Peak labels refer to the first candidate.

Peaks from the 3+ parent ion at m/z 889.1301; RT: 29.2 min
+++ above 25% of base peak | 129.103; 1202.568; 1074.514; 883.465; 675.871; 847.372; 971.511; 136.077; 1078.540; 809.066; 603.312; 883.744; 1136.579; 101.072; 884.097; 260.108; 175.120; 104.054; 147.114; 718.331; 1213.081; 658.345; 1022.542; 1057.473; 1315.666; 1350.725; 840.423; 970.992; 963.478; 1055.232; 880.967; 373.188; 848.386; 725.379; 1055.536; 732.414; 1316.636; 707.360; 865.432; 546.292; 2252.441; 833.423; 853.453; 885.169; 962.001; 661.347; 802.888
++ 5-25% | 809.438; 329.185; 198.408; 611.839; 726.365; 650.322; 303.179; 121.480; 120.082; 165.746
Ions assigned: [(175.120, "y1"), (303.179, "y3"), (718.331, "y6"), (847.372, "y7"), (1074.514, "y9"), (1202.568, "y10"), (970.992, "y17^2"), (1078.540, "y19^2"), (725.379, "b6"), (1022.542, "b9"), (611.839, "b11^2"), (1350.725, "b12"), (675.871, "b12^2"), (732.414, "b13^2"), (853.453, "b15^2"), (1057.473, "y9-NH3"), (962.001, "y17-H2O^2"), (707.360, "b6-H2O"), (546.292, "b10-H2O^2"), (603.312, "b11-NH3^2"), (329.185, "int SLQ"), (101.072, "imm Q"), (104.054, "imm M"), (136.077, "imm Y")]
Peptide candidates:
1. KLHMSQPSISLQIQNLEDHYGAR: very high
Mods: none
Chemical formula: C115H185N35O36S
Bond coverage: 12 of 22
Organism: Acididesulfobacillus acetoxydans
Neutral mass: 2664.368 Da

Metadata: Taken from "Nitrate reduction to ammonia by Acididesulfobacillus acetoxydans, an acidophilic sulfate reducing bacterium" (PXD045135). Derived from Acididesulfobacillus acetoxydans. The enzyme used for digestion was trypsin. The mass spectrometer used was Orbitrap Exploris 480, with HCD as the fragmentation method.